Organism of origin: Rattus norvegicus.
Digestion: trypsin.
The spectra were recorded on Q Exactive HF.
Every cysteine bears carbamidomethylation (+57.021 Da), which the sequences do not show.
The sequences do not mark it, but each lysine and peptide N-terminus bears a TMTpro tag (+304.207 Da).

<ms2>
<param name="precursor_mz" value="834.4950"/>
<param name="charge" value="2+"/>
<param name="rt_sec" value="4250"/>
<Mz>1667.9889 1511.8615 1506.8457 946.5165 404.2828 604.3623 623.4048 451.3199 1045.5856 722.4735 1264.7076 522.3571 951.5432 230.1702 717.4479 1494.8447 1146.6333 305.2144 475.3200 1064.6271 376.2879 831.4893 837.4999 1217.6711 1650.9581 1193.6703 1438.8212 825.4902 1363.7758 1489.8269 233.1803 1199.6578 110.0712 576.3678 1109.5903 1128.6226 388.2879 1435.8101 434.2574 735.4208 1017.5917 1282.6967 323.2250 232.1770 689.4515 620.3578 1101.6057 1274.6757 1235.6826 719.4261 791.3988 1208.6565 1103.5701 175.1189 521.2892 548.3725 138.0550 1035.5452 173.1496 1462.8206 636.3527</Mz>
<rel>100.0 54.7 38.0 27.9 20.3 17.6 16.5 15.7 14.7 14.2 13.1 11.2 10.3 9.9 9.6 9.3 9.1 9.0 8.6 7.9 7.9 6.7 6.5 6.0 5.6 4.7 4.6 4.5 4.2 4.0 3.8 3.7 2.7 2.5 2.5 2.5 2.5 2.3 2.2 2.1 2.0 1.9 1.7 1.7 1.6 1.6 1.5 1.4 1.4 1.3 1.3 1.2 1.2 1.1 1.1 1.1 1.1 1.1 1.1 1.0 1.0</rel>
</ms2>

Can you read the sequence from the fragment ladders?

Given a precursor m/z of 834.4950 and a charge of 2+, the neutral mass equals 1666.975 Da.

Series: y; read from: C-terminus; start: water plus a proton (19.018):
y1 451.3199: +432.3021 = K(+304.21)
y2 522.3571: +71.0372 = A
y3 623.4048: +101.0477 = T
y4 722.4735: +99.0687 = V
y5 837.4999: +115.0264 = D
y6 951.5432: +114.0433 = N
y7 1064.6271: +113.0839 = L/I
y8 1193.6703: +129.0432 = E
y9 1264.7076: +71.0373 = A
End of the y ladder to MH+: 403.28 = V with the terminal +304.21

b series, read from the N-terminus, beginning at a proton (1.007):
b1 404.2828: +403.2755 = V with the terminal +304.21
b2 475.3200: +71.0372 = A
b3 604.3623: +129.0423 = E
b4 717.4479: +113.0856 = L/I
b5 831.4893: +114.0414 = N
b6 946.5165: +115.0272 = D
b7 1045.5856: +99.0691 = V
b8 1146.6333: +101.0477 = T
b9 1217.6711: +71.0378 = A
Going from the last b ion to the whole peptide (MH+ minus water): 432.30 = K(+304.21)

Sequence matched: VAELNDVTAK (theoretical mass 1666.975 Da). Caveat: nothing in these steps tells L from I.

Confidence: firm, 99%
Assigned peaks:
- 1667.9889: prec
- 946.5165: b6
- 404.2828: b1
- 604.3623: b3
- 623.4048: y3
- 451.3199: y1
- 1045.5856: b7
- 722.4735: y4
- 1264.7076: y9
- 522.3571: y2
- 951.5432: y6
- 717.4479: b4
- 1146.6333: b8
- 305.2144: tag ion
- 475.3200: b2
- 1064.6271: y7
- 376.2879: a1
- 831.4893: b5
- 837.4999: y5
- 1217.6711: b9
- 1193.6703: y8
- 825.4902: prec-H2O++
- 1199.6578: b9-H2O
- 576.3678: a3
- 1128.6226: b8-H2O
- 1017.5917: a7
- 689.4515: a4